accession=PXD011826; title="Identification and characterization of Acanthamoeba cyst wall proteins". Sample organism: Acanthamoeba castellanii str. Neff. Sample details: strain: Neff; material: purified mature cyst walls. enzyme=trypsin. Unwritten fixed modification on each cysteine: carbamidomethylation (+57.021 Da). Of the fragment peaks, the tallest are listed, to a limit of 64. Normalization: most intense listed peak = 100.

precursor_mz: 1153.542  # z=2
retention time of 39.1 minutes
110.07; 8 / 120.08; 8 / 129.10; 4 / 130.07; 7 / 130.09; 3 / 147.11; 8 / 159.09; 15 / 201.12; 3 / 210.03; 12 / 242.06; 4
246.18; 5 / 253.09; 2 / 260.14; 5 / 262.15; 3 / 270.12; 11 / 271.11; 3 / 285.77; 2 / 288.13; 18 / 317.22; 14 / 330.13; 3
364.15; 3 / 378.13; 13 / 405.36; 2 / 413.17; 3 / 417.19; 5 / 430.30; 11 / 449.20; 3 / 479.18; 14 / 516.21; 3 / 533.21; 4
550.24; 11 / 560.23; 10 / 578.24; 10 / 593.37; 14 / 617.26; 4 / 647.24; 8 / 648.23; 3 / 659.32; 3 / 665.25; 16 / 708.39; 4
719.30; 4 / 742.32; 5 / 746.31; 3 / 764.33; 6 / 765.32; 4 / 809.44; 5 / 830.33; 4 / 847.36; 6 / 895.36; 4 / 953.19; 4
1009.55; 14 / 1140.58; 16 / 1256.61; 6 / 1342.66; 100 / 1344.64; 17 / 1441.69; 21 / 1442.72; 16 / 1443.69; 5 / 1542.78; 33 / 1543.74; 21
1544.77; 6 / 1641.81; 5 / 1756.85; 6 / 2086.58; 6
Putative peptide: WTFDDVTVSDMSLTDYIAVK
Probability correct: 90%
Other contenders: none close
Elemental formula: C104H156N22O35S
Calculated mass: 2305.0824 Da
Share of listed intensity explained: 65%
Bonds covered: 14 of 19
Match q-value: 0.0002
Protein: Small ribosomal subunit protein uS7 (ACA1_149890, L8HC77)
Residues: 15-34
Organism: Acanthamoeba castellanii
Neutral mass: 2305.069 Da
Peak identities:
110.07; 8 n/a / 120.08; 8 Imm-F / 129.10; 4 y_1-H2O / 130.07; 7 n/a / 130.09; 3 y_1-NH3 / 147.11; 8 y_1 / 159.09; 15 Imm-W / 201.12; 3 internal-VT / 210.03; 12 n/a / 242.06; 4 n/a
246.18; 5 y_2 / 253.09; 2 n/a / 260.14; 5 a_2 / 262.15; 3 n/a / 270.12; 11 b_2-H2O / 271.11; 3 n/a / 285.77; 2 n/a / 288.13; 18 b_2 / 317.22; 14 y_3 / 330.13; 3 internal-DDV
364.15; 3 internal-TFD / 378.13; 13 internal-FDD / 405.36; 2 n/a / 413.17; 3 n/a / 417.19; 5 b_3-H2O / 430.30; 11 y_4 / 449.20; 3 n/a / 479.18; 14 internal-TFDD / 516.21; 3 n/a / 533.21; 4 n/a
550.24; 11 b_4 / 560.23; 10 n/a / 578.24; 10 n/a / 593.37; 14 y_5 / 617.26; 4 n/a / 647.24; 8 b_5-H2O / 648.23; 3 n/a / 659.32; 3 n/a / 665.25; 16 b_5 / 708.39; 4 y_6
719.30; 4 n/a / 742.32; 5 n/a / 746.31; 3 b_6-H2O / 764.33; 6 b_6 / 765.32; 4 n/a / 809.44; 5 y_7 / 830.33; 4 n/a / 847.36; 6 b_7-H2O / 895.36; 4 n/a / 953.19; 4 n/a
1009.55; 14 y_9 / 1140.58; 16 y_10 / 1256.61; 6 n/a / 1342.66; 100 y_12 / 1344.64; 17 n/a / 1441.69; 21 n/a / 1442.72; 16 n/a / 1443.69; 5 n/a / 1542.78; 33 y_14 / 1543.74; 21 n/a
1544.77; 6 n/a / 1641.81; 5 n/a / 1756.85; 6 y_16 / 2086.58; 6 n/a